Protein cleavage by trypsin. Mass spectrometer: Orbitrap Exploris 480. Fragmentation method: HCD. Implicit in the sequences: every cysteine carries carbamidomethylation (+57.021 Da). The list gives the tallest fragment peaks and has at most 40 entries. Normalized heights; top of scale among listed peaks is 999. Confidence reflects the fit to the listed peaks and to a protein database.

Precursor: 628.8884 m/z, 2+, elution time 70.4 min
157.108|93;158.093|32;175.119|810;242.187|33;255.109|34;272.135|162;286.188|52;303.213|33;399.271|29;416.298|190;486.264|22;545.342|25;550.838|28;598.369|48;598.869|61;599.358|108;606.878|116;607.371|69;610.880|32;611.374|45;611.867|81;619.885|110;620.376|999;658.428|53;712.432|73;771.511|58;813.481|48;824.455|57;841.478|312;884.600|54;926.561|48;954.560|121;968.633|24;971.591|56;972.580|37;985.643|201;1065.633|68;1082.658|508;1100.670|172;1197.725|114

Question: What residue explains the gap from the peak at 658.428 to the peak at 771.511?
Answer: The step is 113.083; leucine or isoleucine (L/I) has residue mass 113.084 and matches it.

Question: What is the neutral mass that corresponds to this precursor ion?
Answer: (m/z − 1.00728) × 2 = 1255.762 Da.

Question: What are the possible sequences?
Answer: LKN(deam)ELLEIKR - 85%

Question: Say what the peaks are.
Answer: 157.108 [y1-H2O+], 158.093 [y1-NH3+], 175.119 [y1+], 242.187 [b2+], 286.188 [y2-NH3+], 303.213 [y2+], 399.271 [y3-NH3+], 416.298 [y3+], 486.264 [b4+], 545.342 [y4+], 619.885 [precursor-H2O++], 620.376 [precursor-NH3++], 658.428 [y5+], 712.432 [b6+], 771.511 [y6+], 824.455 [b7-NH3+], 841.478 [b7+], 926.561 [a8+], 954.560 [b8+], 1065.633 [b9-NH3+], 1082.658 [b9+]

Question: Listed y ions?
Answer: y1, y2, y3, y4, y5 and y6.

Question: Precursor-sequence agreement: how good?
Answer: Calculation gives m/z 628.8823, hence an error of +9.7 ppm.